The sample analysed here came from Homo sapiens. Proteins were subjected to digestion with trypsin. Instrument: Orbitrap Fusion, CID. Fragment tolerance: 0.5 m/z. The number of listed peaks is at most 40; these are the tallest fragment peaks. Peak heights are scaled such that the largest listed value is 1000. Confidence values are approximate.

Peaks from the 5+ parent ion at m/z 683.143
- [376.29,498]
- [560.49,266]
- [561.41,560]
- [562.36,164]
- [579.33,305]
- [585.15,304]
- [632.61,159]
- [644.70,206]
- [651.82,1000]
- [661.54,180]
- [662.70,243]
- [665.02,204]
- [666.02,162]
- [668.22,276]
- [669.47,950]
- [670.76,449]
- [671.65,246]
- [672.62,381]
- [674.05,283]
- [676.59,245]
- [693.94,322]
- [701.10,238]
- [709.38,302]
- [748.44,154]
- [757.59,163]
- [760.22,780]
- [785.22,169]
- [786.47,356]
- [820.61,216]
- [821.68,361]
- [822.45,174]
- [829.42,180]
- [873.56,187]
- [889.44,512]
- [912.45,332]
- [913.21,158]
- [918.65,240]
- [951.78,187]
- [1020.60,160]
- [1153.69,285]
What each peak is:
| m/z | ion |
|---|---|
| 376.29 | y1 +K[TMT6plex] |
| 561.41 | y3 +NA |
| 701.10 | y11++ |
| 757.59 | y12++ +L |
| 821.68 | y13++ +Q |
| 693.94 | b11++ |
| 829.42 | b14++ +PSS |
| 889.44 | b23+++ |
| 820.61 | b14-H2O++ or b6-H2O |
| 562.36 | y3 iso1 |
Candidate: [TMT6plex]-TALHDAAMADC[Carbamidomethyl]PSSIQLLC[Carbamidomethyl]DHGASVNAK[TMT6plex]
Match confidence: fairly high, 90%
Modifications: a TMT 6/10/11-plex tag on the N-terminus, carbamidomethylation on C11, carbamidomethylation on C19 and a TMT 6/10/11-plex tag on K28 | Chemical formula: C137[13C]8H237N39[15N]2O47S3 | Theoretical neutral mass: 3410.6787 Da | Matched intensity: 26% | Backbone bonds with an ion: 8 of 27 | Source protein: Uveal autoantigen with coiled-coil domains and ankyrin repeats (UACA, Q9BZF9) | Residues: 136-163 | Precursor neutral mass: 3410.679 Da | Order not fixed by the main ion series: T1-C11, P12-S14, L18-A23, S24-V25, N26-A27